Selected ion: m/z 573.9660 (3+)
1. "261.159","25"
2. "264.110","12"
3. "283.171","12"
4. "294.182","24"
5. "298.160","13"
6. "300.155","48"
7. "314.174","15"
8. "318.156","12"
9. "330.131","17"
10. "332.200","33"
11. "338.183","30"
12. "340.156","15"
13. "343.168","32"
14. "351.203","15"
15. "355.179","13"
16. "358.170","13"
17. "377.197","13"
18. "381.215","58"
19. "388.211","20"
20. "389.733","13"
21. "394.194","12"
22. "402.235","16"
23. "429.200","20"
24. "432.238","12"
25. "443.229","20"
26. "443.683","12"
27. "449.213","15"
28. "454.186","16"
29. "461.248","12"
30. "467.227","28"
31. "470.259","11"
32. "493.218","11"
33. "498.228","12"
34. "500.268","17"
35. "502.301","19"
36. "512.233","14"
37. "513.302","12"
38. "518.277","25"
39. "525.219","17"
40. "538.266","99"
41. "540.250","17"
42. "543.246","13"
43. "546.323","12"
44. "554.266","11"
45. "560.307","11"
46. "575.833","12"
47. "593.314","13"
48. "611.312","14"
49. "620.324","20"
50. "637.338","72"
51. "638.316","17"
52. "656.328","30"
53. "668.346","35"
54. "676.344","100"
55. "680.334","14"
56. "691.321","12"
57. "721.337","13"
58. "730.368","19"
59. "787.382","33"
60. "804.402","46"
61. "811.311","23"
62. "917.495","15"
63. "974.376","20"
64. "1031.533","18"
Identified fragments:
* 294.182 = y2 +FK
* 381.215 = y3 +S
* 518.277 = y4 +H
* 676.344 = y6 +GT
* 804.402 = y7 +Q
* 917.495 = y8 +L
* 1031.533 = y9 +N
* 730.368 = y13^2+
* 261.159 = b2 +FI
* 332.200 = b3 +A
* 461.248 = b4 +E
* 560.307 = b5 +V
* 787.382 = b14^2+
* 500.268 = y4-H2O
* 394.194 = y7-NH3^2+
* 443.229 = b4-H2O
* 300.155 = internal AEV
* 314.174 = internal IAE
* 429.200 = internal AEVE
Interpretation: FIAEVENLQGTHSFK 99%
Molecular formula: C78H118N20O24
Calculated mass: 1718.8628 Da
Precursor error: +7.8 ppm
Share of listed intensity explained: 39%
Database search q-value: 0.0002
Precursor neutral mass: 1718.876 Da
Stretches of unproven order: F1-I2, G10-T11

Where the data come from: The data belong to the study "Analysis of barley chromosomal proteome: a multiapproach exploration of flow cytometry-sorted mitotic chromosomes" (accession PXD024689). The sample analysed here came from Hordeum vulgare. The study characterises the proteome of barley mitotic metaphase chromosomes purified by flow cytometric sorting, testing several nuclease-assisted protein extraction and peptide fractionation protocols. Enrichment of chromosomal proteins was assessed against the original root-tip homogenate and the chromosome-depleted fraction. The proteins underwent trypsin digestion. The mass spectrometer used for acquisition was maXis.